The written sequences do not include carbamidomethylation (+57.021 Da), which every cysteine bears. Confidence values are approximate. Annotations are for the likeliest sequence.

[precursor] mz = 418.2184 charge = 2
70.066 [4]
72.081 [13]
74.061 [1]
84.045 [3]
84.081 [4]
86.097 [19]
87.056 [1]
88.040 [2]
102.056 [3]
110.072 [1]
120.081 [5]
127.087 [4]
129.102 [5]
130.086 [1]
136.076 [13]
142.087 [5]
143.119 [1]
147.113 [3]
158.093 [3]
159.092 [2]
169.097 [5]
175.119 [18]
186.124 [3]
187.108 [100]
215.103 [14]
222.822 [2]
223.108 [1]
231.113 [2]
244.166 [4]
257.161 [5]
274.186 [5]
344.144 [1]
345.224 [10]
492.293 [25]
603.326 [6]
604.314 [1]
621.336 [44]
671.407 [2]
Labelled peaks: 175.12 -> y1, 274.19 -> y2, 345.22 -> y3, 492.29 -> y4, 621.34 -> y5, 215.10 -> b2, 344.14 -> b3, 158.09 -> y1-NH3, 257.16 -> y2-NH3, 603.33 -> y5-H2O, 604.31 -> y5-NH3, 88.04 -> a1, 187.11 -> a2, 72.08 -> imm V, 84.05 -> imm E-H2O, 102.06 -> imm E, 120.08 -> imm F
Leading candidate: DVEFAVR, high
Mods: none
Elemental formula: C37H58N10O12
Calculated monoisotopic mass: 834.4236 Da
Intensity explained: 75%
Stretches of unproven order: D1-V2

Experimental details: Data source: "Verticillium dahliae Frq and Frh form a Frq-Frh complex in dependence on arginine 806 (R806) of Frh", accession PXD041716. Species of origin: Verticillium dahliae JR2. Experimental condition: strain: JR2; material: mycelium; medium: simulated xylem medium; time: 2 days; extract: GFP pull-down eluate. For digestion, trypsin was used. The experiment used Q Exactive HF as its mass spectrometer. The software merged each recognised isotope cluster into one peak at charge 1.